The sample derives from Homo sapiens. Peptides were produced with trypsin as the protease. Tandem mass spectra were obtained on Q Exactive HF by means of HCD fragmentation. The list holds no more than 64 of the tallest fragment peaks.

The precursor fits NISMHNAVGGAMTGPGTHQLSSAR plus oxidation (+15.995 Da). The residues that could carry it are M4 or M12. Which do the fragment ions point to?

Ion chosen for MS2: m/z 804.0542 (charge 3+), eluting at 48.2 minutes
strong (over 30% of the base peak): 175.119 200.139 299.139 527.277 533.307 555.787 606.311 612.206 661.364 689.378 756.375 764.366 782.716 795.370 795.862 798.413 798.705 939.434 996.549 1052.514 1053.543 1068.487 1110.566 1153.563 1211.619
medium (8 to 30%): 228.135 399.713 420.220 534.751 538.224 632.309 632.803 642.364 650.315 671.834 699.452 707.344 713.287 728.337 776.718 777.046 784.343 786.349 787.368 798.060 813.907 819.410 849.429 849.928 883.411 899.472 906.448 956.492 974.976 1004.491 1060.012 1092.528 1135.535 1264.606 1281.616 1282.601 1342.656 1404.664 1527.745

Checked against y16²⁺ at 764.366, b8 at 883.411 and b11 at 1068.487: M4 fits, no fit for M12. NISM(ox)HNAVGGAMTGPGTHQLSSAR, with M4 as the site.

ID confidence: confident
Peak annotations:
175.12	y1
200.14	a2
228.14	b2
399.71	y7²⁺
420.22	y4
527.28	y10²⁺
533.31	y5
534.75	b11²⁺
555.79	y11²⁺
606.31	y12²⁺
661.36	y6
671.83	y13²⁺
707.34	y14²⁺
764.37	y16²⁺
782.72	precursor-CH4SO³⁺
784.34	b7
813.91	y17²⁺
819.41	b8-CH4SO
849.43	y18²⁺
849.93	y18²⁺ M+1
883.41	b8
899.47	y8
906.45	y19²⁺
939.43	b19²⁺
956.49	y9
974.98	y20²⁺
1004.49	b11-CH4SO
1053.54	y10
1068.49	b11
1110.57	y11
1135.54	b12-CH4SO
1211.62	y12
1342.66	y13
1527.75	y16